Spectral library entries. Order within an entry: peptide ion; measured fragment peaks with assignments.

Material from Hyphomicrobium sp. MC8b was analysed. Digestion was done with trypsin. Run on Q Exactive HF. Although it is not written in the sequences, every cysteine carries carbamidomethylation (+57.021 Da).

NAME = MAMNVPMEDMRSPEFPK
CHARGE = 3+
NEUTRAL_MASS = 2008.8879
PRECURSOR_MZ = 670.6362
141.103, 5; 147.112, 36 "y1"; 153.102, 18; 157.134, 18;
169.097, 5; 173.075, 6; 175.090, 70 "a2"; 175.118, 6;
185.128, 4; 186.124, 24; 201.069, 9; 201.106, 21 "int PM-28";
203.085, 58 "b2"; 226.118, 6; 226.154, 31 "y2-18"; 229.100, 7 "int PM";
240.134, 15; 244.165, 100 "y2"; 246.091, 54 "int MN"; 257.132, 6;
260.195, 7; 272.107, 7; 277.119, 6 "int EF"; 317.126, 20 "int AMN";
328.116, 5; 334.127, 7 "b3"; 345.160, 6 "int MNV"; 347.228, 6;
351.165, 5; 391.234, 20 "y3"; 402.246, 7; 473.170, 5 "int PMED";
496.255, 5 "y8^2"; 516.201, 7; 523.225, 5; 601.276, 7;
677.297, 16; 720.347, 6; 722.338, 6; 732.335, 46 "y12^2";
760.316, 6 "int PMEDMR"; 786.862, 5; 837.365, 6; 890.308, 6;
984.504, 5; 991.504, 35 "y8"; 992.487, 8; 1045.443, 16;
1073.442, 59; 1106.519, 9 "y9"; 1192.512, 26; 1220.516, 41;
1221.503, 24; 1235.558, 14 "y10"; 1335.583, 8; 1366.621, 16 "y11";
1463.677, 54 "y12"; 1465.703, 11
Certainty: secure